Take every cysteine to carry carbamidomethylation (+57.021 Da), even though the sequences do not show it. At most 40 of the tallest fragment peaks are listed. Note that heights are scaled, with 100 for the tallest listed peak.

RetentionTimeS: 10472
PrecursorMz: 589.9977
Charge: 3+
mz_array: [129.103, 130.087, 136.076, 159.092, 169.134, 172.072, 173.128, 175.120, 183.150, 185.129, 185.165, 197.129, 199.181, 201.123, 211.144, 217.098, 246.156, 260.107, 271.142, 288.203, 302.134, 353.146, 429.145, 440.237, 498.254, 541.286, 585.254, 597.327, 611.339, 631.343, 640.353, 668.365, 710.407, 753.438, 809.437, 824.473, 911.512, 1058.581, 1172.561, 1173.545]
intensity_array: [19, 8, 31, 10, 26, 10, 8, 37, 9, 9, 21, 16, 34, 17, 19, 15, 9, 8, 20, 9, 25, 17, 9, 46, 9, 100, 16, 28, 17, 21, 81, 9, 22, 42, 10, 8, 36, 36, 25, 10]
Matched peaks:
541.286: y5
640.353: y6
440.237: y4
753.438: y7
175.120: y1
911.512: y9
1058.581: y10
597.327: PVTEAV internal
169.134: PV-CO internal
302.134: TEA internal
710.407: b7
271.142: y5^2
211.144: b2
201.123: VT internal
611.339: b6
197.129: PV internal
183.150: a2
185.129: AL internal
246.156: y2
498.254: PVTEA internal
173.128: VT-CO internal
824.473: y8
Proposed sequence: LPVTEAVFSALVTGHAR
Confidence: 0.99
Modifications: none; Theoretical neutral mass: 1766.9679 Da; Precursor mass error: +1.9 ppm; Intensity explained: 69%; Bond coverage: 11 of 16; Species: Homo sapiens; Precursor neutral mass: 1766.971 Da; Order taken from the database: L1-P2, V3-A6, G14-H15

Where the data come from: Sample: Homo sapiens. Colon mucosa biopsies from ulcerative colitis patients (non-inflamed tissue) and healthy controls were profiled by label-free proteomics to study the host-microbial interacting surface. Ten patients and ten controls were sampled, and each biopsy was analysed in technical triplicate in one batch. The sample: material: colon mucosa biopsy (sigmoid); clinical group: ulcerative colitis (non-inflamed tissue); method: nanoLC C18, Q Exactive Plus, positive DDA, label-free. Fragment ions were generated by HCD.